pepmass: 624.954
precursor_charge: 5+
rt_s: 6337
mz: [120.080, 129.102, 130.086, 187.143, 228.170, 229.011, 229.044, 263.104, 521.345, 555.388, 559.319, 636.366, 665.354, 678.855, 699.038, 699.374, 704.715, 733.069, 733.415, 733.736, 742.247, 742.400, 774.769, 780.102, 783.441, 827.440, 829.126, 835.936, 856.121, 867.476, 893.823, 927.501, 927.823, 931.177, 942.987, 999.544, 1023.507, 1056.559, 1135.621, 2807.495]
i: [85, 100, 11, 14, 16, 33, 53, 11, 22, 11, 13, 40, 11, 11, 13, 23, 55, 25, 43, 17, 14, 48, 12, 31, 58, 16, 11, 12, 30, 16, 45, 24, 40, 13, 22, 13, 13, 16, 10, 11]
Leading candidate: KVLTLSDDLERTIEERVNILFDFVKK
Est. probability: 0.90
Mods: none; Bonds covered: 10 of 25; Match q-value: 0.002; Taxon: Homo sapiens
Marked peaks: immonium F (120.08), y1-18 (129.10), y1-17 (130.09), b2 (228.17), internal-FD (263.10), y4 (521.35), b5 (555.39), y5 (636.37), b18(3+) (704.72), b19(3+) (742.40), b20(3+) (780.10), y6 (783.44), b21(3+) (829.13), y21(3+) (856.12), b22(3+) (867.48), y22(3+) (893.82), y23(3+) (927.50), b17(2+) (999.54), b18(2+) (1056.56)

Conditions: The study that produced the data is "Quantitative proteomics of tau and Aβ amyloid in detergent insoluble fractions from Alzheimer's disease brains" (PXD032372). The sample under study is from Homo sapiens. Recorded for this sample: material: frontal cortex; clinical group: Alzheimer's disease. The peptides result from digestion with Lys-N. These are HCD spectra acquired on Orbitrap Eclipse.